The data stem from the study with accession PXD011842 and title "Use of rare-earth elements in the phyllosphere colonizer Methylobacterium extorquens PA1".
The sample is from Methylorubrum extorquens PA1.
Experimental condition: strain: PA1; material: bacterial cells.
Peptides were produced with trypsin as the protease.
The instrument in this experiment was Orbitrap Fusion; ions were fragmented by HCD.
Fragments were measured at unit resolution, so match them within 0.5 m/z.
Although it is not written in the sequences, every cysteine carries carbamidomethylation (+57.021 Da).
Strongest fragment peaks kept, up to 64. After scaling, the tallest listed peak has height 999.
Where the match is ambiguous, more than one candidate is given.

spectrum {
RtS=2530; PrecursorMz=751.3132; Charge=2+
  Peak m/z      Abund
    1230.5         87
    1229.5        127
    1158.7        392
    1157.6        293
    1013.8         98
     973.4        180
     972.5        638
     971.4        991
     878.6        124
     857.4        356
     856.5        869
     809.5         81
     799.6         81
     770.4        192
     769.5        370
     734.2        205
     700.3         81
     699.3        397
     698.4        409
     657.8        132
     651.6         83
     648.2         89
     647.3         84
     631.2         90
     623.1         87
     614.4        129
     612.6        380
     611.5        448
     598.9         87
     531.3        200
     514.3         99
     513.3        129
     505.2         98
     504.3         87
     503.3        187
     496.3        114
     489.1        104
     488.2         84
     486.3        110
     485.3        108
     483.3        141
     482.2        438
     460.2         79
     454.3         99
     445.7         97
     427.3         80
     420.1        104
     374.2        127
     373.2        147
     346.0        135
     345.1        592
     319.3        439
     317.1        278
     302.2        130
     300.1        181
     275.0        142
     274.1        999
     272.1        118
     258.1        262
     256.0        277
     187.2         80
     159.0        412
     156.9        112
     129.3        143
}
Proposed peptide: ASDAWDSASEYGSR (99%)
Modified residues: none
Share of listed intensity explained: 57%
Bond coverage: 9 of 13
Observed mass: 1500.612 Da
Assignments:
  274.1 b3
  971.4 y9
  856.5 y8
  972.5 y9 iso1
  345.1 b4
  611.5 y5
  319.3 y3
  482.2 y4
  698.4 y6
  769.5 y7
  857.4 y8 iso1
  1157.6 y10
  317.1 a4
  531.3 b5
  770.4 y7 iso1
  503.3 a5
  483.3 y4 iso1
  302.2 y3-NH3
  513.3 b5-H2O
  486.3 y9++